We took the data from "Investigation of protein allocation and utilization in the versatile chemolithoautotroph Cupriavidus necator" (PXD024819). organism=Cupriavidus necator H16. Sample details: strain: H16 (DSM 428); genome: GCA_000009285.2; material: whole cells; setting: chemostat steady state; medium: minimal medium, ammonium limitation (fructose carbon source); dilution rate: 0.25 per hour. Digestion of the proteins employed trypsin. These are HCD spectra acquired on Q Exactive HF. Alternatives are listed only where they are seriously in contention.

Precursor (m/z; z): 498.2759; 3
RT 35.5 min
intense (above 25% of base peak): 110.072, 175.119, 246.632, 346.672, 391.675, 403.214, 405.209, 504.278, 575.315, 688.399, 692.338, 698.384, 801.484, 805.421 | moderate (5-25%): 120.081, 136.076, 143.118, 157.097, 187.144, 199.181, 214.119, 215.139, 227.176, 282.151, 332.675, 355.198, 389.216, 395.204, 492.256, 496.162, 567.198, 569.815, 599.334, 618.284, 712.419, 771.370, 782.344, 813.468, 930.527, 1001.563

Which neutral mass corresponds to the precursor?
The m/z less the proton mass (1.00728), all multiplied by 3, is 1491.806 Da.

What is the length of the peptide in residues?
Residues: 14.

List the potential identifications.
PSAVHAELLAVTER
Estimated confidence: 99%

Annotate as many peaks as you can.
110.072 is Imm-H; 157.097 is a2; 175.119 is y1; 199.181 is internal LL-CO; 227.176 is internal LL; 246.632 is b5^2; 282.151 is b6^2; 346.672 is b7^2; 355.198 is b4; 395.204 is internal SAVH; 403.214 is b8^2; 405.209 is y3; 492.256 is b5; 504.278 is y4; 569.815 is y10^2; 575.315 is y5; 688.399 is y6; 692.338 is b7; 698.384 is y13^2; 801.484 is y7; 805.421 is b8; 930.527 is y8; 1001.563 is y9

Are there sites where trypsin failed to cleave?
None present.

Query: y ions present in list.
y1, y3, y4, y5, y6, y7, y8, y9, y10 and y13.

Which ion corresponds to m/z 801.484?
m/z 801.484 is identified as y7, representing the last 7 residues (LLAVTER), charge 1+.